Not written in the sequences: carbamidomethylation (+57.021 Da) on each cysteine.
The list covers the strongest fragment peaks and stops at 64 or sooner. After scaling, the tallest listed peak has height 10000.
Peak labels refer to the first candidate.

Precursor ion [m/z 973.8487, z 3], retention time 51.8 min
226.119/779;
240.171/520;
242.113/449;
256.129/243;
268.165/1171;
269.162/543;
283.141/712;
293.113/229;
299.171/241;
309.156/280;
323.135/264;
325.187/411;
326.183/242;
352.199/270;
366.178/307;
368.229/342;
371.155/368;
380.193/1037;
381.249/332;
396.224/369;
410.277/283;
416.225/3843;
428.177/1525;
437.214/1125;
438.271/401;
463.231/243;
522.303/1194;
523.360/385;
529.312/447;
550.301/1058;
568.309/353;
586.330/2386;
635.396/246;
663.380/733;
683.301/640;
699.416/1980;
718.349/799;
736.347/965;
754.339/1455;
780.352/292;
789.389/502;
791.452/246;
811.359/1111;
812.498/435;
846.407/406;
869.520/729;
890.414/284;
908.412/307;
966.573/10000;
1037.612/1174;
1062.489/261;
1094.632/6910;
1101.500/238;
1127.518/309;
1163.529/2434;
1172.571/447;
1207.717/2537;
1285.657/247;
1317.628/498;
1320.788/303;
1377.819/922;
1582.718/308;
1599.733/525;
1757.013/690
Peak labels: y4 = 416.225; y5 +L = 529.312; y6 +G = 586.330; y7 +L = 699.416; y8 +I = 812.498; y9 +G = 869.520; y10 +P = 966.573; y11 +A = 1037.612; y12 +G = 1094.632; y13 +L = 1207.717; y14 +L = 1320.788; y15 +G = 1377.819; y19 = 1757.013; b3 +GPS = 242.113; b5 +GE = 428.177; b8 +PGT = 683.301; b9 +A = 754.339; b10 +G = 811.359; b11 +P = 908.412; b13 +PG = 1062.489; b14 +T = 1163.529; b19 = 1599.733; b19-NH3 = 1582.718; int. PQ = 226.119; int. PGT = 256.129; int. PGI = 268.165; int. GPQ = 283.141; int. QGL = 299.171; int. GPPG = 309.156; int. GLPG = 325.187; int. PSGE = 371.155; int. PGPQ = 380.193; int. PGIL = 381.249; int. PQGL = 396.224; int. PGPQG = 437.214; int. PGILG = 438.271; int. PGPQGL = 550.301
Sequences that fit:
1. GPSGEPGTAGPPGTPGPQGLLGAPGILGLPGSR, probability 0.99
Mass error: -0.3 ppm
Matched intensity: 81%
Cleavages seen: 20 of 32
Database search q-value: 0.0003
Taxon: Canis lupus
Precursor neutral mass: 2918.524 Da

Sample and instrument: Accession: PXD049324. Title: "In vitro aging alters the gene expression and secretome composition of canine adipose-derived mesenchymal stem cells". Origin (species): Canis lupus familiaris. Recorded for this sample: strain: adipose-derived mesenchymal stem cells; material: secretome (conditioned culture medium); health: healthy donor; medium: serum-free DMEM low glucose, 48 h; extract: TCA/deoxycholate protein precipitation, trypsin digest. Enzyme: trypsin. What were the spectra measured on? Q Exactive Plus.